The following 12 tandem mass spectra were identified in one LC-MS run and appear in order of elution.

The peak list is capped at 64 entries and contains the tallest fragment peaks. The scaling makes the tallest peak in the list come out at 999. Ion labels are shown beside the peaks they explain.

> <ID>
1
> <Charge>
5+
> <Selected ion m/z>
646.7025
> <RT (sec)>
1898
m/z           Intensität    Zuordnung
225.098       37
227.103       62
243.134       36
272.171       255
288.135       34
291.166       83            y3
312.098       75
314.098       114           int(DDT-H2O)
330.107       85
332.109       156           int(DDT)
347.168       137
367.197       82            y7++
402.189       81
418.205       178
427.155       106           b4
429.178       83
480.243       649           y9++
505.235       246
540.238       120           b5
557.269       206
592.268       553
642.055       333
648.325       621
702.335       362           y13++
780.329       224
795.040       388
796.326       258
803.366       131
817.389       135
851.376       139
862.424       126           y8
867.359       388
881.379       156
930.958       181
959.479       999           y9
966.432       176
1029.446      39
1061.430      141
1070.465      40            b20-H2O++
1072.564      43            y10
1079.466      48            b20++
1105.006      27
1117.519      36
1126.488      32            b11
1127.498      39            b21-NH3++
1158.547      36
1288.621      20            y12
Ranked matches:
* SDSHLGAYSAHKSENLEDDTLPEGKQESGK | fairly confident, 90%

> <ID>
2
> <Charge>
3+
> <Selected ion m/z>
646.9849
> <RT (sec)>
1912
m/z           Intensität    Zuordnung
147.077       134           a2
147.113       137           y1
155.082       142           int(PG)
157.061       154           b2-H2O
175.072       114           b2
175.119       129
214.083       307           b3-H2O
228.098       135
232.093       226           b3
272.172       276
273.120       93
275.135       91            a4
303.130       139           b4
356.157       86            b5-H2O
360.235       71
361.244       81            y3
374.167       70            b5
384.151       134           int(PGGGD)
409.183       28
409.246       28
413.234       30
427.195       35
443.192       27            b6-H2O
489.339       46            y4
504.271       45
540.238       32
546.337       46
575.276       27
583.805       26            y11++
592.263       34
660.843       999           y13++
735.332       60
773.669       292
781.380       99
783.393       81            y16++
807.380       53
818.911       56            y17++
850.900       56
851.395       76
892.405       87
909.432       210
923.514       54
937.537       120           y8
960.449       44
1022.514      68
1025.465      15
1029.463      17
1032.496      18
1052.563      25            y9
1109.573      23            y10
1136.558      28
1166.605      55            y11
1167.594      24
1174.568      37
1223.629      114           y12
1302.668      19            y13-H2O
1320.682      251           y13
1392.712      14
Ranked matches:
* SSGAASSAPGGGDGVEYKTLK | confident, 99%
Likely also present: GTNIQENEYVK (2+), giving b3 = 273.120, y3 = 409.246, y7 = 909.432, y8 = 1022.514, y9 = 1136.558

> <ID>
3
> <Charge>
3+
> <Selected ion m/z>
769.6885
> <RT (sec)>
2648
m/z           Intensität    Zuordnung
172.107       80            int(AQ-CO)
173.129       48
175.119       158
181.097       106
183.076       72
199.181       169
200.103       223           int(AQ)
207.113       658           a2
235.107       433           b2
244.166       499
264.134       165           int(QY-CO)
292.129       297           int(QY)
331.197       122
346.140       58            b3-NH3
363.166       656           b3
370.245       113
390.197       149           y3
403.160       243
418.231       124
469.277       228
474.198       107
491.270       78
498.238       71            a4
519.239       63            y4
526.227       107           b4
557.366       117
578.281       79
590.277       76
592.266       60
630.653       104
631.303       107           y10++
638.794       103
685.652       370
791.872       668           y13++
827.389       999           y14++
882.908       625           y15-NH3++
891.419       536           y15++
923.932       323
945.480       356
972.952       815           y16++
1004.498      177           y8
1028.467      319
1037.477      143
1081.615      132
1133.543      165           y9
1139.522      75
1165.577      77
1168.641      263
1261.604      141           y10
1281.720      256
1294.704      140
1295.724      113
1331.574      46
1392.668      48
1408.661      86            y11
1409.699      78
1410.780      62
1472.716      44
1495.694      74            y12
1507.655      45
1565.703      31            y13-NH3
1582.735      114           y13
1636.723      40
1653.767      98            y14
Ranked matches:
* YAQYQASSFQESLREENEK | confident, 99%
Likely also present: KQLSFISPPAPQPK (2+), giving y2 = 244.166, b3 = 370.245, y4 = 469.277, y11 = 1168.641, y12 = 1281.720

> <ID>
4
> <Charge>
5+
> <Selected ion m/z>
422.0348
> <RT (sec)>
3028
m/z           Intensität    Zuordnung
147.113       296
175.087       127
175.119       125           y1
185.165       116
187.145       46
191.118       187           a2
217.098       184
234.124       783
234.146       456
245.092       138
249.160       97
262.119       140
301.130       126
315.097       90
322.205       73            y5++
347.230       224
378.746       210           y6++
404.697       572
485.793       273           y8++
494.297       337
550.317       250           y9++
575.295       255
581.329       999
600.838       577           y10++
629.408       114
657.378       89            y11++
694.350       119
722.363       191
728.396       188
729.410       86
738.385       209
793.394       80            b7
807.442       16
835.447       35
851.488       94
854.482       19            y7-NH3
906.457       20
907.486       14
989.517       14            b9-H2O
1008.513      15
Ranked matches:
* AFDRFGVITEVDIKRPSR | fairly confident, 90%
Likely also present: NFSFLSK (2+), giving y1 = 147.113, y2 = 234.146, b2 = 262.119, y3 = 347.230, y4 = 494.297, y5 = 581.329, y6 = 728.396

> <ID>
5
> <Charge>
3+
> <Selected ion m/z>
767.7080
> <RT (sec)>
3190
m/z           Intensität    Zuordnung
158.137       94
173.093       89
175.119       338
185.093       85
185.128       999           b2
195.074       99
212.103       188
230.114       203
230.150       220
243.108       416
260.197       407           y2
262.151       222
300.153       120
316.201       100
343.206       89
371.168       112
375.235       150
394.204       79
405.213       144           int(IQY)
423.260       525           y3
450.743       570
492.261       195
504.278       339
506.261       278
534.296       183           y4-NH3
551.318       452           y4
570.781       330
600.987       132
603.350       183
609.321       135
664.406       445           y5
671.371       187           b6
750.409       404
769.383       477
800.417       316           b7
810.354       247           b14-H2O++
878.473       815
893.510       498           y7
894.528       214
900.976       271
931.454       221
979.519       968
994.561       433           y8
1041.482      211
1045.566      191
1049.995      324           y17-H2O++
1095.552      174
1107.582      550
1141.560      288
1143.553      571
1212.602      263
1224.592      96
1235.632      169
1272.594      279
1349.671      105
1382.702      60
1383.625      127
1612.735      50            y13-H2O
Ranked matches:
* LATKEQEM(ox)QECTTQIQYLK | confident, 99%

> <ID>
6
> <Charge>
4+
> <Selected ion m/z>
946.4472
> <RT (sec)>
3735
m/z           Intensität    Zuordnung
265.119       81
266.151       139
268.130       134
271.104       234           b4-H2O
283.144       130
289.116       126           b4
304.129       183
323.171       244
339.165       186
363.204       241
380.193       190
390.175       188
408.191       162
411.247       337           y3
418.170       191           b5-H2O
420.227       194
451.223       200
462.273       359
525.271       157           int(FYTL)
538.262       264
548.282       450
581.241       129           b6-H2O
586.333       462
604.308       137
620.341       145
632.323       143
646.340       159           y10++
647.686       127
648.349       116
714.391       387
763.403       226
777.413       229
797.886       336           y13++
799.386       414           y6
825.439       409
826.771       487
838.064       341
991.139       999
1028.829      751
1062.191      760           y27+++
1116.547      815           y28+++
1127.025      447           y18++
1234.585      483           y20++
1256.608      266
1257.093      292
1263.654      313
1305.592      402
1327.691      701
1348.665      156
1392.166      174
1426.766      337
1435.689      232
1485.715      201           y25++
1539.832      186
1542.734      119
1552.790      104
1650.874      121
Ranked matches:
* GGSSFYTLTSSNISKWELDDSSEKQVHSWDVHR | fairly confident, 90%

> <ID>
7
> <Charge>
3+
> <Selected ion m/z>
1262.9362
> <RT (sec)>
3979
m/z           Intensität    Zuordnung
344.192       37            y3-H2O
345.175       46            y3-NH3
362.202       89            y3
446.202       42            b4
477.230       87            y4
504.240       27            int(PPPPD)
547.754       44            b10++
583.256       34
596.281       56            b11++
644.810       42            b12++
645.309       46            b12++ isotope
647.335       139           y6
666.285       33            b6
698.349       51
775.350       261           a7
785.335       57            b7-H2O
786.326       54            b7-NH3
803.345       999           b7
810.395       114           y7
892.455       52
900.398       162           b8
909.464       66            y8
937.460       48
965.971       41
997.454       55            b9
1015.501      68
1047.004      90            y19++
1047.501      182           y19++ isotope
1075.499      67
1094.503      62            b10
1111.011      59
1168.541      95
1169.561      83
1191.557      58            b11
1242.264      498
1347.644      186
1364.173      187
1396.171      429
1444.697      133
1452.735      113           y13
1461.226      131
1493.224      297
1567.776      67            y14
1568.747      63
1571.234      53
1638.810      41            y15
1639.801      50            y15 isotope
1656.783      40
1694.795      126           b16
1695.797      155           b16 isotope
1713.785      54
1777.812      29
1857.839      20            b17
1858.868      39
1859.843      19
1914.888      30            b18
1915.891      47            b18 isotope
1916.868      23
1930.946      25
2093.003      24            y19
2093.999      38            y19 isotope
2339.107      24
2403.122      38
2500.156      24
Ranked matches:
* YGPQYGHPPPPPPPPDYGPHADSPVLM(ox)VYGLDQSK | confident, 99%

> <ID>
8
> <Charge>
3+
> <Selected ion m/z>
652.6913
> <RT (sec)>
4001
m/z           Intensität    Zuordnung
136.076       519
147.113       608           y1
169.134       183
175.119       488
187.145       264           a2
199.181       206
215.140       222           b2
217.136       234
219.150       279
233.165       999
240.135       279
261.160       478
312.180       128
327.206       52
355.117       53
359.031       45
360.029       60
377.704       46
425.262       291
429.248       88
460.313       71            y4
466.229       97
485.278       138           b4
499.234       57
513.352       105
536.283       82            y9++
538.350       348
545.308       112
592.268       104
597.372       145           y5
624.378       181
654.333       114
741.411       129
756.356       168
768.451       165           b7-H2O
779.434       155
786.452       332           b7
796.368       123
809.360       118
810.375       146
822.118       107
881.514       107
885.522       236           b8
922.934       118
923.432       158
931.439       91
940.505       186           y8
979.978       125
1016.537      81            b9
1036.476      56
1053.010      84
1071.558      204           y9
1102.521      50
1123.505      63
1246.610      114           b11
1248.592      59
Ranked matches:
* TLRNLSTVMDDIHTVLK | confident, 99%

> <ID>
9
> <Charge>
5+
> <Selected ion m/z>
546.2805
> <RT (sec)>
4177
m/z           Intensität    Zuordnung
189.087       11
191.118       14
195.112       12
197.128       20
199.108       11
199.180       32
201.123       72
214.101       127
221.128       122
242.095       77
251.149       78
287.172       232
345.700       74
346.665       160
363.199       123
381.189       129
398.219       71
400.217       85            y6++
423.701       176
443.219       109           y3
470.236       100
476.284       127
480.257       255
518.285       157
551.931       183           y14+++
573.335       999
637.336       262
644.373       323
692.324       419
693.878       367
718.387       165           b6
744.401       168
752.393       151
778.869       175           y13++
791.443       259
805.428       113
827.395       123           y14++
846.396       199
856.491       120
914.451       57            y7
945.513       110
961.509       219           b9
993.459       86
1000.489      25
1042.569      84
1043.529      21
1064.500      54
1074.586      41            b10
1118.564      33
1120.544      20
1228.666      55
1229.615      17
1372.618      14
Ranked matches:
* SDFRVLVSGLPPSGSWQDLKDHMR | fairly confident, 90%

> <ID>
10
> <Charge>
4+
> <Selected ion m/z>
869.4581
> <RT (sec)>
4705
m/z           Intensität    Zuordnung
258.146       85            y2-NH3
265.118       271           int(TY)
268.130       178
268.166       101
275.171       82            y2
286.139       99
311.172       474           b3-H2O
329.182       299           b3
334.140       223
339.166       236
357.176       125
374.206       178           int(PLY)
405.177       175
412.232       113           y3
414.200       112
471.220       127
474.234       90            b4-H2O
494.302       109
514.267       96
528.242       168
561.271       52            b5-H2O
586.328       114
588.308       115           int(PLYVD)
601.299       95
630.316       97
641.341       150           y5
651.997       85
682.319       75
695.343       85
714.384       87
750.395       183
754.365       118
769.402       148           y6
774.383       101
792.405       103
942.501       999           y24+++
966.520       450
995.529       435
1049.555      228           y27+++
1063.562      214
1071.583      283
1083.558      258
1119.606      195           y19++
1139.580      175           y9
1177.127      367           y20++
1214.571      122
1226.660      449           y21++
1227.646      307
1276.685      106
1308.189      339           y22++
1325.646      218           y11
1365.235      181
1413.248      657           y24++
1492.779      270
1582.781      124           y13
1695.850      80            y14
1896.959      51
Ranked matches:
* NLTYSAPLYVDITKTVIKEGEEQLQTQHQK | fairly confident, 90%

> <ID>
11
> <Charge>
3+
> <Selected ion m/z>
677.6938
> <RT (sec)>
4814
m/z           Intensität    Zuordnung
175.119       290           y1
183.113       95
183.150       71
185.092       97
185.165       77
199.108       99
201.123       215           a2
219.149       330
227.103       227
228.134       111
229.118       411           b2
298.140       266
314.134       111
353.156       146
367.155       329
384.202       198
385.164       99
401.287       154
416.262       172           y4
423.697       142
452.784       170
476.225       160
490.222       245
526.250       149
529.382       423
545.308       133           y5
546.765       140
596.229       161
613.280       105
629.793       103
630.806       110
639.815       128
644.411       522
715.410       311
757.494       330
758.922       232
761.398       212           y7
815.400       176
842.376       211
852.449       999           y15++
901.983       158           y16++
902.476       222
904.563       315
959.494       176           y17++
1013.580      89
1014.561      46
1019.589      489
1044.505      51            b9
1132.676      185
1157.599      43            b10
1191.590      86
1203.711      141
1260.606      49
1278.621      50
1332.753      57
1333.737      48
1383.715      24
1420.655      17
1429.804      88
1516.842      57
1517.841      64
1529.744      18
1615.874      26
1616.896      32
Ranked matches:
* IDVPANRYDLLCLEGLAR | confident, 99%
Likely also present: FVHSENQHLVSPEALDFLDKLLR (4+), giving b3 = 384.202, y3 = 401.287, y4 = 529.382, y5 = 644.411, y6 = 757.494, b7 = 842.376, y7 = 904.563, y8 = 1019.589, y9 = 1132.676, b10 = 1191.590, y10 = 1203.711, b11 = 1278.621, y11 = 1332.753, y12 = 1429.804, y13 = 1516.842

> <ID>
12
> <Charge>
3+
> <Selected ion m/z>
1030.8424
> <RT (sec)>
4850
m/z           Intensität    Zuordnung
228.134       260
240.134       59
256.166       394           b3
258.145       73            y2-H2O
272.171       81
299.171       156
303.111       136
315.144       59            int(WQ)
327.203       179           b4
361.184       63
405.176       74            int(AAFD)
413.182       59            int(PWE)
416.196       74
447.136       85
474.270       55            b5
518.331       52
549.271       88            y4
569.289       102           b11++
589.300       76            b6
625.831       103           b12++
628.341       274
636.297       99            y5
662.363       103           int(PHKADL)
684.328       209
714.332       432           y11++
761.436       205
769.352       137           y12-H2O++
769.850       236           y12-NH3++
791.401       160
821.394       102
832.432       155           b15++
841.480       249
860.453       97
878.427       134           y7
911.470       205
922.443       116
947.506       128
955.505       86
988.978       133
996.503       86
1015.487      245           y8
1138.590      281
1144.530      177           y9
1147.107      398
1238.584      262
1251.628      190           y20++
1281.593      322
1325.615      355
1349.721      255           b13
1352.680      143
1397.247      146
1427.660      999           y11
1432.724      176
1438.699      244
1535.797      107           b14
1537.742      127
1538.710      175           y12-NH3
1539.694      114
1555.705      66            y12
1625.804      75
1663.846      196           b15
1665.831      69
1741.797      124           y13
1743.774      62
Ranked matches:
* ALAAFDPHKADLVWQPWEHLESSWEK | confident, 99%

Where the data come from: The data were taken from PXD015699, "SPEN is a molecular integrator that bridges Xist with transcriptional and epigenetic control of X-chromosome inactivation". The analysed material came from Mus musculus. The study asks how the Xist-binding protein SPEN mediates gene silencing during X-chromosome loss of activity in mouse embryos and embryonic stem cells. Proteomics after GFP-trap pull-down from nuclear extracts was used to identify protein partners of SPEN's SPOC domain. The sample: material: nuclear extract; extract: GFP-trap immunoprecipitate. Digestion enzyme: trypsin. Run on Q Exactive HF-X, fragmented with HCD.